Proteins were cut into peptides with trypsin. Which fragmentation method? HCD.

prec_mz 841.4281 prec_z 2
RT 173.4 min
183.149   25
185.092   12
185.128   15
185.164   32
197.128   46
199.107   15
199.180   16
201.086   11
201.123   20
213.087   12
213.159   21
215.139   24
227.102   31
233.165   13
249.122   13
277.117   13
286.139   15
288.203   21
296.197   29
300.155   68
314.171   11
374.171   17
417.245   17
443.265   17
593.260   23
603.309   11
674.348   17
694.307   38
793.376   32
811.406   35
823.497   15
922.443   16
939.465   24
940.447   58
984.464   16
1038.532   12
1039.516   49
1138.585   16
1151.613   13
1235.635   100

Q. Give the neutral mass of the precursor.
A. Using (m/z − 1.00728) × 2, the mass is 1680.842 Da.

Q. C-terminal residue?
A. Lysine, written K.

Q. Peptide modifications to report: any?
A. None to report.

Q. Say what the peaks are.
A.
ion	m/z
y11	1235.64
b3	300.16
y8	940.45
y9	1039.52
int PV	197.13
y6	694.31
y7	793.38
int PVV	296.20
y5	593.26
int VT	201.12
int FPVV	443.27
int EFP	374.17
y10	1138.59
y8-18	922.44
int EF	277.12
int EF-28	249.12

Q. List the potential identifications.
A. GLEFPVVFVTGMEEK
Assignment confidence: very strong, 99%
Next best: n/a

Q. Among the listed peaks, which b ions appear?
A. b3.

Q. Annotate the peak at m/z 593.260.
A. The ion observed at m/z 593.260 is y5. It represents the last 5 residues (GMEEK), charge 1+.

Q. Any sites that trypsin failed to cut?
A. Zero.

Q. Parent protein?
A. DNA 3'-5' helicase (uvrD, Q8KFI3), residues 573 to 587.